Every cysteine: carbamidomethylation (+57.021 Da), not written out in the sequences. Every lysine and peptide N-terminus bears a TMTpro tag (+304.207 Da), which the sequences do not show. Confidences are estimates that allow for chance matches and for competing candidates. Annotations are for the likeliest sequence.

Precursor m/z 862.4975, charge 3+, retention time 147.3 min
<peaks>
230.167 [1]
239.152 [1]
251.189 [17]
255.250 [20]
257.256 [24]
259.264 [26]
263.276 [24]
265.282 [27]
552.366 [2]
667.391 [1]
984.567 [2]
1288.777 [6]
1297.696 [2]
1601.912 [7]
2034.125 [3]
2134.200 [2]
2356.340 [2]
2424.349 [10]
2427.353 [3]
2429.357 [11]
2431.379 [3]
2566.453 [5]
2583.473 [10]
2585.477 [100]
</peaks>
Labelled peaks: 552.366: y2, 667.391: y3, 984.567: y6, 1288.777: b6, 1297.696: y9, 1601.912: b9, 2034.125: b13, 2134.200: y14, 2585.477: p
Top candidate: FGSLFKPTDGFLDTK
How sure: probable
Modified residues: only the fixed ones
Molecular formula: C103[13C]21H192N20[15N]6O32
Monoisotopic mass: 2584.4723 Da
Explained intensity: 40%
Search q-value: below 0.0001

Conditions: The origin of the sample is Cricetulus griseus. Experimental condition: run type: fraction series; strain: CHO-K1 GS; material: cells; extract: tryptic peptides, high pH reversed-phase fraction; fraction: fraction 4. Digest: trypsin. Spectra were acquired on timsTOF Pro.